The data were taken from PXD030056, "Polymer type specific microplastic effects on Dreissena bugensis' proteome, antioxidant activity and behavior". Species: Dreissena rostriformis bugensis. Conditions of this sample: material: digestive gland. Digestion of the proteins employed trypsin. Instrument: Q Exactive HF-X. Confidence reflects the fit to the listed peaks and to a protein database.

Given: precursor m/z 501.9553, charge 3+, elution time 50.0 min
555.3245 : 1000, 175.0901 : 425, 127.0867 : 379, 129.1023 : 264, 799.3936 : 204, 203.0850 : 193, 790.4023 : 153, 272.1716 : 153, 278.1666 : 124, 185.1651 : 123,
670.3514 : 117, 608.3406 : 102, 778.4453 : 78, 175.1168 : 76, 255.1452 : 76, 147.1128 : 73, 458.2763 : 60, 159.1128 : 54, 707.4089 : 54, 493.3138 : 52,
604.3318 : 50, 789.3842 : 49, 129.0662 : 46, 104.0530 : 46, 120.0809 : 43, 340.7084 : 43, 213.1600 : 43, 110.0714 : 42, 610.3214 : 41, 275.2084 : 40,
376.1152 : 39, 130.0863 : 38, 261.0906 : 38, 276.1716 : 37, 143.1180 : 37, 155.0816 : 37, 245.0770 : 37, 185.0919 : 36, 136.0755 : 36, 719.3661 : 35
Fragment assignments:
- 147.1128: y1
- 275.2084: y2
- 493.3138: y4
- 608.3406: y5
- 707.4089: y6
- 778.4453: y7
- 129.1023: y1-H2O
- 130.0863: y1-NH3
- 610.3214: b6-NH3
- 120.0809: imm(F)
Sequences that fit:
- QVKPSSVAVDAFKK | high, 90%
Theoretical neutral mass: 1502.8457 Da | Precursor error: -1.1 ppm | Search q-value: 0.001 | Observed mass: 1502.844 Da